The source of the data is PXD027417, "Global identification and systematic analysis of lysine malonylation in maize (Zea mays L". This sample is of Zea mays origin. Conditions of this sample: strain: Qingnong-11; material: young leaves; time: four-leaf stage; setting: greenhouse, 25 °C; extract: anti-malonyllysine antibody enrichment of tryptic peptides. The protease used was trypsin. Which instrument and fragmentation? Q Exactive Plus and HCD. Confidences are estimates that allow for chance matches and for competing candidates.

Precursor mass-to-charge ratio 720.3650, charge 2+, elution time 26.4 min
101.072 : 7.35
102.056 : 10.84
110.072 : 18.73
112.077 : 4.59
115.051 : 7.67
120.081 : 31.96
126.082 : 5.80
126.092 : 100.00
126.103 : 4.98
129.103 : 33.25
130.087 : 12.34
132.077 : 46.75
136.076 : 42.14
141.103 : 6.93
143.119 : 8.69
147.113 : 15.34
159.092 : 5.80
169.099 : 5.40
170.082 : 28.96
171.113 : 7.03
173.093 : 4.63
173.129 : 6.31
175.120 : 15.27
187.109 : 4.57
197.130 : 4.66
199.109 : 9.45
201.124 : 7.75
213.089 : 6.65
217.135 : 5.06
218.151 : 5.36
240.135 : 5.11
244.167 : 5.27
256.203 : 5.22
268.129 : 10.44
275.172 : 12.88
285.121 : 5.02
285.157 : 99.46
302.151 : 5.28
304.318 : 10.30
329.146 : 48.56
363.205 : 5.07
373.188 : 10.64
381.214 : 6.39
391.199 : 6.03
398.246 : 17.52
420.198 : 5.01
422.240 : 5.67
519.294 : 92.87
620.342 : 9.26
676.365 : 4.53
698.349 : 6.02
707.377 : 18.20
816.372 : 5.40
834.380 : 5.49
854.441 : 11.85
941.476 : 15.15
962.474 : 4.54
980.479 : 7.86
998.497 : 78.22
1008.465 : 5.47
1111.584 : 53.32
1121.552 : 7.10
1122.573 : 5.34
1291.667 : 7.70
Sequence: NK[+86.0004]IGSFSTPFGAK
P(correct): 0.99
PTMs: malonylation on K2
Molecular formula: C65H98N16O21
Matched intensity: 47%
Bonds covered: 11 of 12
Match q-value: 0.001
Taxon: Zea mays
Neutral mass: 1438.715 Da
Order taken from the database: N1-K2
Ions assigned:
y1	147.113
y2	218.151
y3	275.172
y4	422.240
y5	519.294
y6	620.342
y7	707.377
y8	854.441
y9	941.476
y10	998.497
y11	1111.584
b2	329.146
y1-H2O	129.103
y1-NH3	130.087
y2-NH3	201.124
y10-H2O	980.479
IG-CO internal	143.119
IG internal	171.113
TP internal	199.109
PFG internal	302.151
PFGA internal	373.188
F immonium	120.081